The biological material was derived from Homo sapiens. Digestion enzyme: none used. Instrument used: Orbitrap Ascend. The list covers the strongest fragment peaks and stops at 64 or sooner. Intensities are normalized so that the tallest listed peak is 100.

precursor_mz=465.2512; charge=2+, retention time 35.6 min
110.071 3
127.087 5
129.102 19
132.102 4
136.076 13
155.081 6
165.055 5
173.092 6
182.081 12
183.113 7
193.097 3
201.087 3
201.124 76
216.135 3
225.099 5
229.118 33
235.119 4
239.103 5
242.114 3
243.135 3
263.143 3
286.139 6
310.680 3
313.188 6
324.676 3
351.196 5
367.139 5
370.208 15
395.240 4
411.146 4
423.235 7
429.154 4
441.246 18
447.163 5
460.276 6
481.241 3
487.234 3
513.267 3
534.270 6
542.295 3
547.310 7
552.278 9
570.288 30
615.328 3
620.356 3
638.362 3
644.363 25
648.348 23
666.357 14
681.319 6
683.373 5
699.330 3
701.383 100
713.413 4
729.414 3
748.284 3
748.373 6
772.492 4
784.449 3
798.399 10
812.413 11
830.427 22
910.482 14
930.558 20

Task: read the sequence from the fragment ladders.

The precursor's neutral mass is 928.488 Da, given m/z 465.2512 and charge 2+.

Beginning at water plus a proton (19.018), read the y ions from the C-terminus:
y1 132.102: +113.084 = L/I
y? 460.276: +328.174 = a gap, not read here
y? 547.310: +87.034 = S
y? 644.363: +97.053 = P
y? 701.383: +57.020 = G
y? 830.427: +129.044 = E
The whole peptide (MH+) lies 99.07 above the last y ion, matching V

b series read N-terminus first; origin at a proton (1.007):
b2 229.118: +228.111 = possibly D + L/I, or E + V, or M + P (order not shown)
b3 286.139: +57.021 = G
b? 798.399: +512.260 = a gap, not read here
MH+ less water exceeds the last b ion by 113.09, corresponding to L/I

Partial sequence: VEGPS[328.174 Da]L. L = Leu or Ile.

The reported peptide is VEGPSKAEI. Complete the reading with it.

Gap 328.174 -> KAE (328.175)
The peptide's calculated mass is 928.487 Da.

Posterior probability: 0.99
Annotation:
127.087	int(GP-CO)
132.102	y1
155.081	int(GP)
173.092	int(AE-CO)
201.087	int(AE)
201.124	a2
216.135	int(SK)
229.118	b2
242.114	int(GPS)
243.135	y2-H2O
286.139	b3
313.188	int(PSK)
351.196	y7++
370.208	int(GPSK)
460.276	y4
513.267	int(PSKAE)
547.310	y5
644.363	y6
683.373	y7-H2O
701.383	y7
798.399	b8
812.413	y8-H2O
830.427	y8